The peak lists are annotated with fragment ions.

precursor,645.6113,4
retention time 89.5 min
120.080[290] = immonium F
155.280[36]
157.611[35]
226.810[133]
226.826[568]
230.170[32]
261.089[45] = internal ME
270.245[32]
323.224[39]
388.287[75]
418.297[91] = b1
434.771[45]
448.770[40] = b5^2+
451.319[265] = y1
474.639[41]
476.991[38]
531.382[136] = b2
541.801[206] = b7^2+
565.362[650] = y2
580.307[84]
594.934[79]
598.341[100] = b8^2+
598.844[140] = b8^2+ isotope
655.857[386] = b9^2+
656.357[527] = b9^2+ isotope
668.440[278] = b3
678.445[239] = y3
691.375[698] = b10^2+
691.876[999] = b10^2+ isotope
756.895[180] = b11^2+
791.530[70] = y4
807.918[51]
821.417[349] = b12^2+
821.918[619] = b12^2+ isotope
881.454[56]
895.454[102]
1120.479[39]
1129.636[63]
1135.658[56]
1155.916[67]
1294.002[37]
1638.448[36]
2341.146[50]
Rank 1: [+304.2071]-IIHPMGEIDAMEFLINK[+304.2071]
Reliability: 0.99
Elemental formula: C105[13C]14H193N23[15N]4O31S2; Monoisotopic mass: 2578.4148 Da; Mass error: +0.5 ppm; Explained intensity: 78%; Observed mass: 2578.416 Da; Residues whose order the peaks leave open: P4-M5, G6-E7

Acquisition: Peptides were produced with trypsin as the protease. Instrument | Orbitrap Fusion Lumos.